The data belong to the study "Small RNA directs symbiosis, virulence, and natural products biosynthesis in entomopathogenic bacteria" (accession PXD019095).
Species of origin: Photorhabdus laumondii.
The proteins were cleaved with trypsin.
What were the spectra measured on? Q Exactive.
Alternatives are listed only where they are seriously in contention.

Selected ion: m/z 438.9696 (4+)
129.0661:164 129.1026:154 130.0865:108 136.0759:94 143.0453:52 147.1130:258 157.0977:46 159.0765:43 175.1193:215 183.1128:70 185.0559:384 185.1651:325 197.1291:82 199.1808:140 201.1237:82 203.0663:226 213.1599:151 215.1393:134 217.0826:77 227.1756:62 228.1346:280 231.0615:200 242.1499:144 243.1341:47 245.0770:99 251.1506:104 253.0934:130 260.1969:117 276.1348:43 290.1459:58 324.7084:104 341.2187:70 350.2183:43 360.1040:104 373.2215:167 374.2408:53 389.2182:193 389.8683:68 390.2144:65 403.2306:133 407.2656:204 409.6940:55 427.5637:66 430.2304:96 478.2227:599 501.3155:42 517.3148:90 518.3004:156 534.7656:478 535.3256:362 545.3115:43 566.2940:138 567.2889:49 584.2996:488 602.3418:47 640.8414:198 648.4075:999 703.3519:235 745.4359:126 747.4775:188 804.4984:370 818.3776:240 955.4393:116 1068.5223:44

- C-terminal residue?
  Arginine, written R.

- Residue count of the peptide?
  It contains 14 residues.

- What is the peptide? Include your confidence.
  DDELIVLHDHYLDR, probability 99%

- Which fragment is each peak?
  136.0759 immonium Y | 175.1193 y1 | 203.0663 a2 | 231.0615 b2 | 290.1459 y2 | 350.2183 int(VLH) | 360.1040 b3 | 389.8683 y9^3 | 403.2306 y3 | 409.6940 y6^2 | 427.5637 y10^3 | 478.2227 y7^2 | 534.7656 y8^2 | 566.2940 y4 | 567.2889 y4 M+1 | 584.2996 y9^2 | 640.8414 y10^2 | 703.3519 y5 | 818.3776 y6 | 955.4393 y7 | 1068.5223 y8

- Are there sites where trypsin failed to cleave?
  It has none.